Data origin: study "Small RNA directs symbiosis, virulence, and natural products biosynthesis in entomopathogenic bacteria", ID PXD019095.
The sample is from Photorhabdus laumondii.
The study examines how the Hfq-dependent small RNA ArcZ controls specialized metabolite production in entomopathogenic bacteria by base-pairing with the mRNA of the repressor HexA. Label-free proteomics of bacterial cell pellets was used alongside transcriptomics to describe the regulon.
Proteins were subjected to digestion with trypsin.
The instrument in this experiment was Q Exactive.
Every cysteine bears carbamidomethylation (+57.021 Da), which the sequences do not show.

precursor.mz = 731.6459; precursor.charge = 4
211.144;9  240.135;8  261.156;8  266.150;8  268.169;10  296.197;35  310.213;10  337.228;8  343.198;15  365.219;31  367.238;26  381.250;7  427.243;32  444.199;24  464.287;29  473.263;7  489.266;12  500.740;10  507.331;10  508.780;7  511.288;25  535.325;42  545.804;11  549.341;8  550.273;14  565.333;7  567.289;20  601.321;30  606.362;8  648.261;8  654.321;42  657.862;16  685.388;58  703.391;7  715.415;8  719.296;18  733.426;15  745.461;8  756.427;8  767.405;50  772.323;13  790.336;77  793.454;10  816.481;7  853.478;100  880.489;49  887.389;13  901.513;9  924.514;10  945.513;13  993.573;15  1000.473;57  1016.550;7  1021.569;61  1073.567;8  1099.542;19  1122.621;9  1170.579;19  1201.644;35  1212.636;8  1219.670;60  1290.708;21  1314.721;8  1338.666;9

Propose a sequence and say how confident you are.
1. FGQDEAAAPIVAPAPVVAPTPAPAPVVENK [99%]

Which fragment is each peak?
211.144 internal-PI
240.135 internal-AAP
261.156 y2
266.150 internal-PAP
268.169 internal-VAP
296.197 internal-PVV
310.213 internal-PIV
343.198 y6^2
365.219 internal-PAPV
367.238 internal-APVV
381.250 internal-APIV
427.243 y8^2
464.287 internal-PAPVV
489.266 y4
511.288 y10^2
535.325 internal-PAPVVA
549.341 internal-PIVAPA
565.333 internal-PVVAPT
648.261 b6
685.388 y6
719.296 b7
756.427 y7
772.323 b8-H2O
790.336 b8
793.454 y16^2
853.478 y8
887.389 b9
924.514 y9
1000.473 b10
1021.569 y10
1099.542 b11
1122.621 y11
1170.579 b12
1219.670 y12
1290.708 y13
1338.666 b14

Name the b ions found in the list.
b6, b7, b8, b9, b10, b11, b12 and b14.

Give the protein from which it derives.
Outer membrane protein A (ompA, A0A6L9JDQ2), residues 203 to 232.

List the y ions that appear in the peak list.
y2, y4, y6, y7, y8, y9, y10, y11, y12, y13 and y16.